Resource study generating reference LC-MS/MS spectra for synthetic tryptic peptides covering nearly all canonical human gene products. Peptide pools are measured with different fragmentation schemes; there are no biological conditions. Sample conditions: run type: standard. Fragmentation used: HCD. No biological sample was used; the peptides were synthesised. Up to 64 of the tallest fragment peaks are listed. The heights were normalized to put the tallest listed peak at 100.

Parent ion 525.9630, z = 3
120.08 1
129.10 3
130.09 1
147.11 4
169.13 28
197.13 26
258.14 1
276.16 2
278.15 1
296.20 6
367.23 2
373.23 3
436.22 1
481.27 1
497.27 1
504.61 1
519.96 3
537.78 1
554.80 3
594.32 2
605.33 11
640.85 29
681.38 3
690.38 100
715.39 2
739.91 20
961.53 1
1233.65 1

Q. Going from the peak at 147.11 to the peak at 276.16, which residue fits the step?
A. The step is 129.05; glutamate (E) has residue mass 129.04 and matches it.

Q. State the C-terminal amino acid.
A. Lysine (K).

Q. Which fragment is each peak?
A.
* 147.11 = y1
* 276.16 = y2
* 373.23 = y6^2
* 961.53 = y8
* 481.27 = y8^2
* 554.80 = y9^2
* 605.33 = y10^2
* 640.85 = y11^2
* 690.38 = y12^2
* 739.91 = y13^2
* 197.13 = b2
* 296.20 = b3
* 367.23 = b4
* 537.78 = b10^2
* 594.32 = b11^2
* 715.39 = b13^2
* 129.10 = y1-18
* 130.09 = y1-17
* 258.14 = y2-18
* 681.38 = y12-18^2
* 169.13 = a2
* 519.96 = precursor-18^3
* 120.08 = imm. F

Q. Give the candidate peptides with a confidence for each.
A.
  PVVATFSESRILEK: 99%